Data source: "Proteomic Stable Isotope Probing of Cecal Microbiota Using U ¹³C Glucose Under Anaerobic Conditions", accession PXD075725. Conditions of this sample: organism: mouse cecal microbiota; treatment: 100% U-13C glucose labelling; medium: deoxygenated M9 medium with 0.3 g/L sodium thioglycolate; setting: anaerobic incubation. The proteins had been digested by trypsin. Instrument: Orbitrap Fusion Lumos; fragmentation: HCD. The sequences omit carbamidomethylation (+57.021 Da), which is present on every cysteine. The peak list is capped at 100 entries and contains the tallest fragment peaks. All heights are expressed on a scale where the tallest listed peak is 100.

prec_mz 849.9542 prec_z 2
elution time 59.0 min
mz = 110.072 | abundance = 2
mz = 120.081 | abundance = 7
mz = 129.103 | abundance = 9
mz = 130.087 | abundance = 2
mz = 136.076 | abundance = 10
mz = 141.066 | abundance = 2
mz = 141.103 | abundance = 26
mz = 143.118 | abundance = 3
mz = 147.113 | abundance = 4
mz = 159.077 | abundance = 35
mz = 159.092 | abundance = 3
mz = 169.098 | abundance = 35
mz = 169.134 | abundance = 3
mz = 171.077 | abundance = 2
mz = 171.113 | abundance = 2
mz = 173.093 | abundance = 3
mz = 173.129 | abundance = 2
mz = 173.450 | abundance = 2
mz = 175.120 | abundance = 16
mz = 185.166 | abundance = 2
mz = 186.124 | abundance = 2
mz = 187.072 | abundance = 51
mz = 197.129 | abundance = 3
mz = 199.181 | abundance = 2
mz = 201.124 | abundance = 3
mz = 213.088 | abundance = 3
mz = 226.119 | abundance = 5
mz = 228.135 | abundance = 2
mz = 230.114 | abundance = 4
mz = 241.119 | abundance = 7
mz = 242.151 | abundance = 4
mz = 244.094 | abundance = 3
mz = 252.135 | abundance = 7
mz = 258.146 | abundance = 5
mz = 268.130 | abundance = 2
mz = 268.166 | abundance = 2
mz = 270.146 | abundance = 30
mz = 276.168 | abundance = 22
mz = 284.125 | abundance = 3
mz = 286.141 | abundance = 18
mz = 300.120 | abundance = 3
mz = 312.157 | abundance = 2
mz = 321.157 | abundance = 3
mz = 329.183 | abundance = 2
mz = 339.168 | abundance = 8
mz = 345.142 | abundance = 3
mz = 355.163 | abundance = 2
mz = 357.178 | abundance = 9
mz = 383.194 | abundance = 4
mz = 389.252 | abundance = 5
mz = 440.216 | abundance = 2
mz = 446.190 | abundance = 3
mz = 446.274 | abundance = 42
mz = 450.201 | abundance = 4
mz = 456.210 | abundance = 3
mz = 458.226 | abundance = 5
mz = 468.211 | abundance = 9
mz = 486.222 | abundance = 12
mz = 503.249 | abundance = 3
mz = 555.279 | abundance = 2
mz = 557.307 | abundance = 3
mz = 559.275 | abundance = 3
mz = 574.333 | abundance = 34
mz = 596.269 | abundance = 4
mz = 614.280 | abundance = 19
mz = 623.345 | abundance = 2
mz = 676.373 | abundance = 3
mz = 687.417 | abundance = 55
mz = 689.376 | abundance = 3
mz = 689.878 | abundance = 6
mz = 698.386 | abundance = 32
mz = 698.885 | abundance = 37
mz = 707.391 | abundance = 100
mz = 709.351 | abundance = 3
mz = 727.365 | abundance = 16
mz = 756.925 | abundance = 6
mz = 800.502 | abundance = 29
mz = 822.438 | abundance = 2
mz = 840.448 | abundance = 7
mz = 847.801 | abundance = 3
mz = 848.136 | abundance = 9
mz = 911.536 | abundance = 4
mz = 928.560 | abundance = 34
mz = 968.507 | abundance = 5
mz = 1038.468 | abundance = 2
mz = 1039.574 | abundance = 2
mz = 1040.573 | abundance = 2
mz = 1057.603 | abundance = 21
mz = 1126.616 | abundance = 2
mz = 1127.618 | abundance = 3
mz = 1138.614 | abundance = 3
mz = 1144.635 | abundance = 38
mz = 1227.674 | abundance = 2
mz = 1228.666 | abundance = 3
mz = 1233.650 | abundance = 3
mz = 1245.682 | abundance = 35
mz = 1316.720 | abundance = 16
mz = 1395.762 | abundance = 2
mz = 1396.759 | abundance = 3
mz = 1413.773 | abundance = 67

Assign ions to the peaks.
175.120: y1
276.168: y2
389.252: y3
446.274: y4
574.333: y5
687.417: y6
800.502: y7
928.560: y8
1057.603: y9
1144.635: y10
1245.682: y11
623.345: y11++
1316.720: y12
1413.773: y13
707.391: y13++
756.925: y14++
187.072: b2
286.141: b3
383.194: b4
555.279: b6
557.307: y5-NH3
911.536: y8-NH3
1040.573: y9-NH3
1126.616: y10-H2O
1127.618: y10-NH3
1227.674: y11-H2O
1228.666: y11-NH3
1395.762: y13-H2O
1396.759: y13-NH3
698.386: y13-H2O++
268.130: b3-H2O
159.077: a2
258.146: a3
141.103: PA-CO internal
143.118: AV-CO internal
169.098: PA internal
169.134: VP-CO internal
171.113: AV internal
173.093: AT internal
197.129: VP internal
242.151: QI internal
252.135: PAT-H2O internal
268.166: AVP internal
270.146: PAT internal
345.142: SEQ internal
357.178: PATS internal
446.190: TSEQ internal
458.226: SEQI internal
486.222: PATSE internal
614.280: PATSEQ internal
698.885: y13-H2O++ 13C

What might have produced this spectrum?
DAVPATSEQILQGITR (0.99)

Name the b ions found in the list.
b2, b3, b4 and b6.